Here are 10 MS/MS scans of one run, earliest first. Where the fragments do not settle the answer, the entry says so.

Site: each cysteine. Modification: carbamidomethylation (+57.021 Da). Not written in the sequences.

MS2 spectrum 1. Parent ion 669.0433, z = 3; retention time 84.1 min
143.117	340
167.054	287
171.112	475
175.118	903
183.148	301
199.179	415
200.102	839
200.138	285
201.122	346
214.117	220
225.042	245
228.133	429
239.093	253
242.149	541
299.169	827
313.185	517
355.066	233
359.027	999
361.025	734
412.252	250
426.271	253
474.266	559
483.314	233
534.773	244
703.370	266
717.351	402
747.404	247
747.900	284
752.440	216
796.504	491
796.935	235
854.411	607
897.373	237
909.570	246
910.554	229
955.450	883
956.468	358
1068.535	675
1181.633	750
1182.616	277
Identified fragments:
175.118 y1 +R
474.266 y4 +LAD
717.351 y6 +QD
854.411 y7 +H
955.450 y8 +T
1068.535 y9 +L
534.773 y9²⁺
1181.633 y10 +L
747.404 y13²⁺ +AQI
796.935 y14²⁺ +V
171.112 b2 +LG
412.252 b4 +IQ
703.370 y12-NH3²⁺
143.117 a2
299.169 GIQ internal
313.185 AQI internal
426.271 AQIL internal
747.900 y13²⁺ 13C
Peptide: LGIQVAQILLTHQDLADR at M+1
Posterior probability: 99%

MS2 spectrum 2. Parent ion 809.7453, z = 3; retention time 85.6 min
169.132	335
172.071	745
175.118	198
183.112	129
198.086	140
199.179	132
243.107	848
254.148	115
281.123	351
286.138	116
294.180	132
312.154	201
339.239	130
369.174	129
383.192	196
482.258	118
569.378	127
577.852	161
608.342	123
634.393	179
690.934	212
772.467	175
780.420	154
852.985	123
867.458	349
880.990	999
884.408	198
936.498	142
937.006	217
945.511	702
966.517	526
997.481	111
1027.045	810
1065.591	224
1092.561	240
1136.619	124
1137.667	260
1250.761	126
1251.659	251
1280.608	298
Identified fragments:
175.118 y1 +R
569.378 y5
577.852 y11²⁺
634.393 y12²⁺ +L
690.934 y13²⁺ +L
772.467 y14²⁺ +Y
880.990 y16²⁺ +GC
945.511 y17²⁺ +E
1027.045 y18²⁺ +Y
1092.561 y19²⁺ +M
172.071 b2 +GN
243.107 b3 +A
1137.667 y11-NH3
1250.761 y12-NH3
936.498 y17-H2O²⁺
937.006 y17-NH3²⁺
Peptide: GNAMYEGCYLLGTSIARPLIAR at M+1
Posterior probability: 99%

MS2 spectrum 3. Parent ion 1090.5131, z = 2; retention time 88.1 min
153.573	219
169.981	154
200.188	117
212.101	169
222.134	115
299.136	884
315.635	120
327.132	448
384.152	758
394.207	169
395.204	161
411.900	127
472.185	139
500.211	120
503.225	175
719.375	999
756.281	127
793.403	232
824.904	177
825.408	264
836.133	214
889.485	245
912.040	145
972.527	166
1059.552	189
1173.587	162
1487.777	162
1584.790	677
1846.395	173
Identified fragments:
395.204 y3 +GYR
719.375 y6 +PNL
889.485 y8 +GL
824.904 y16²⁺
327.132 b2 +YY
384.152 b3 +G
972.527 y9-CH4SO
1059.552 y10-CH4SO
1173.587 y11-CH4SO
299.136 a2
212.101 PN internal
825.408 y16²⁺ 13C
Peptide: YYGFPGGSINSM(ox)GLPNLGYR at M+1
Posterior probability: 85%

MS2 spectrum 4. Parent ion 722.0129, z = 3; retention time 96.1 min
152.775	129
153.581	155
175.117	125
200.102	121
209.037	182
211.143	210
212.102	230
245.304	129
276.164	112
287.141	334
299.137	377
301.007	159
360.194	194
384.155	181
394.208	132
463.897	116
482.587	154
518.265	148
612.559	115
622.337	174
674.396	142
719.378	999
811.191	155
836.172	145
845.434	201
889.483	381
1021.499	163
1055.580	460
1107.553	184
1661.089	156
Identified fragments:
175.117 y1 +R
622.337 y5
719.378 y6 +P
360.194 y6²⁺
889.483 y8 +GL
1107.553 y10 +SM
384.155 b3 +YYG
299.137 a2
211.143 LP internal
212.102 PN internal
Peptide: YYGFPGGSINSMGLPNLGYR at M+1
Posterior probability: 90%

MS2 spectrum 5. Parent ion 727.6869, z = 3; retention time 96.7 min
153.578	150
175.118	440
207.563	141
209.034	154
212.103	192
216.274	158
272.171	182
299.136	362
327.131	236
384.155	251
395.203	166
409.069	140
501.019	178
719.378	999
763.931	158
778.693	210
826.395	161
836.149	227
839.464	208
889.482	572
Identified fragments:
175.118 y1 +R
395.203 y3 +GY
719.378 y6 +PNL
889.482 y8 +GL
327.131 b2 +YY
384.155 b3 +G
299.136 a2
212.103 PN internal
Peptide: YYGFPGGSINSM(ox)GLPNLGYR at M+2
Posterior probability: 75%

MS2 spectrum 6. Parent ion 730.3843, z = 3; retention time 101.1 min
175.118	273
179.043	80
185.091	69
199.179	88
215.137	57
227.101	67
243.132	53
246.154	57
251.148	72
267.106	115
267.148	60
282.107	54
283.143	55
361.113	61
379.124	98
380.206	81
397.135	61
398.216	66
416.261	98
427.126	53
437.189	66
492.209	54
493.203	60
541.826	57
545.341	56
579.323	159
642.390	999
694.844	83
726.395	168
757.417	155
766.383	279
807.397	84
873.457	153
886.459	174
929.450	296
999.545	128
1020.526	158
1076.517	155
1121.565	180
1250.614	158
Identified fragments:
175.118 y1 +R
246.154 y2 +A
545.341 y5 +SIV
642.390 y6 +P
757.417 y7 +D
886.459 y8 +E
999.545 y9 +L
251.148 b2 +HL
398.216 b3 +F
766.383 b7
929.450 b8 +Y
1076.517 b9 +F
380.206 b3-H2O
185.091 PS internal
215.137 LE-CO internal
227.101 PE internal
243.132 LE internal
Peptide: HLFPEAAYFLLEDPSIVAR at M+1
Posterior probability: 99%

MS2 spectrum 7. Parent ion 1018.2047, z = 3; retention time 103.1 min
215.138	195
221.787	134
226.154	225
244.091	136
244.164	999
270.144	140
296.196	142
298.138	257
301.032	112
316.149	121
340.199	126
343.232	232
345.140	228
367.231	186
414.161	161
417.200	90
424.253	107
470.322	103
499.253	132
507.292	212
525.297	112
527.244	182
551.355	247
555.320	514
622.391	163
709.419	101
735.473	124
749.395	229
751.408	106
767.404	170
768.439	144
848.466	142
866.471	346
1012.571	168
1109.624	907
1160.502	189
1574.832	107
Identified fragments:
244.164 y2 +PK
343.232 y3 +V
1012.571 y10
1109.624 y11 +P
555.320 y11²⁺
316.149 b3 +DSI
417.200 b4 +T
226.154 y2-H2O
298.138 b3-H2O
527.244 b6-H2O
215.138 IT internal
244.091 DQ internal
296.196 PVV internal
345.140 DQT internal
367.231 APVV internal
551.355 PVVALA internal
Peptide: DSITGAPVVALAALSSGSDQTPPFGGPLTVPK at M+2
Posterior probability: 60%

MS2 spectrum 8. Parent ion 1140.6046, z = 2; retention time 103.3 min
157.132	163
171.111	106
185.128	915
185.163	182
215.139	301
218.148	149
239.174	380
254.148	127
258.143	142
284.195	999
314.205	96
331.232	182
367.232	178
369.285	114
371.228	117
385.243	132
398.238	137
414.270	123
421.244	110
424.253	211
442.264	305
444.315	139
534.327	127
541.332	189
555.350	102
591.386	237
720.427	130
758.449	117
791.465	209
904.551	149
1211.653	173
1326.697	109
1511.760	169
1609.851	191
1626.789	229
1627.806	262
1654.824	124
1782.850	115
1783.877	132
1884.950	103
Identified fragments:
218.148 y2 +AK
331.232 y3 +L
444.315 y4 +L
591.386 y5 +F
720.427 y6 +E
791.465 y7 +A
904.551 y8 +L
1211.653 y11 +GSY
1326.697 y12 +D
1511.760 y14 +GQ
1626.789 y15 +N(deam)
185.128 b2 +IA
284.195 b3 +V
555.350 b6 +ITG
314.205 y3-NH3
157.132 a2
171.111 AV internal
215.139 IT internal
258.143 TGV internal
371.228 VITG internal
385.243 AVIT internal
1627.806 y15 13C
Peptide: IAVITGVN(deam)GQDGSYLAEFLLAK
Posterior probability: 90%

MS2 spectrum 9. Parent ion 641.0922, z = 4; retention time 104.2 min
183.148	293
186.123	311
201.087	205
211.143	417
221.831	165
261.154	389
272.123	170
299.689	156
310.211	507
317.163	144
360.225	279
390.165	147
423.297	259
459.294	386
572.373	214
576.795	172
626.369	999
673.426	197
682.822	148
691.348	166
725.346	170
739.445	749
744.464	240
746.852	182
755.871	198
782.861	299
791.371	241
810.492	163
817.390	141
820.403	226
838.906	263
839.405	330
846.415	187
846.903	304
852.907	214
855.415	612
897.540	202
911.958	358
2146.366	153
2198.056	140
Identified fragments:
261.154 y2 +NK
360.225 y3 +V
459.294 y4 +V
572.373 y5 +L
673.426 y6 +T
744.464 y7 +A
576.795 y11²⁺
855.415 y16²⁺
911.958 y17²⁺ +I
317.163 b3 +MGK
626.369 b6 +PLV
739.445 b7 +I
817.390 b15²⁺
852.907 b16²⁺ +A
746.852 y14-NH3²⁺
846.415 y16-H2O²⁺
846.903 y16-NH3²⁺
183.148 PL-CO internal
186.123 GK internal
201.087 AE internal
211.143 PL internal
310.211 PLV internal
423.297 PLVI internal
Peptide: MGKPLVIIAEEVEGEALATLVVNK + a calcium ion in place of two protons (+37.947 Da) (site open)
Posterior probability: 90%

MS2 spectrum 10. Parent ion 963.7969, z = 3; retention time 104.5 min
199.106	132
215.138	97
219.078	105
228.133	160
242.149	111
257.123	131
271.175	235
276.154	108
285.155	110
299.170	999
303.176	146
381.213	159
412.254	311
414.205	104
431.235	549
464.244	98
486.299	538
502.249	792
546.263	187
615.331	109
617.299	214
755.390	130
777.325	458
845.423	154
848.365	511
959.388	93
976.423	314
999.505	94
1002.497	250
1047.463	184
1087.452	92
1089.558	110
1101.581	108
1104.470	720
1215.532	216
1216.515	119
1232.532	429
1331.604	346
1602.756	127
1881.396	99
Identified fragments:
303.176 y3 +GAR
431.235 y4 +Q
546.263 y5 +D
617.299 y6 +A
777.325 y7 +C
848.365 y8 +A
976.423 y9 +Q
1047.463 y10 +A
1104.470 y11 +G
1232.532 y12 +Q
1331.604 y13 +V
1602.756 y16 +GTI
299.170 b3 +NAL
412.254 b4 +L
755.390 b7 +LDD
999.505 b9 +MI
414.205 y4-NH3
959.388 y9-NH3
1087.452 y11-NH3
271.175 a3
215.138 TI internal
228.133 VQ internal
257.123 QGA internal
285.155 VQG internal
Peptide: NALLLDDMIDTAGTIVQGAQACADQGAR at M+1
Posterior probability: 99%

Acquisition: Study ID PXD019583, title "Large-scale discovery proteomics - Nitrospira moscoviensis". Sample: Nitrospira moscoviensis. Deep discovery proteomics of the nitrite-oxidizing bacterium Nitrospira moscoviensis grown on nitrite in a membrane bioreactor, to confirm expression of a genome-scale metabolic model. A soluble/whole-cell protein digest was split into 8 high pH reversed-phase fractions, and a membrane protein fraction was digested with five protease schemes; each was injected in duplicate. Sample details: run type: fraction series; strain: M-1; genome: NZ_CP011801.1; material: cells; medium: NOB mineral salts medium with nitrite; setting: membrane bioreactor, steady state; extract: soluble protein fraction, high pH reversed-phase fractionated; fraction: high pH fraction 7. For digestion, trypsin was used. Instrument used: Q Exactive.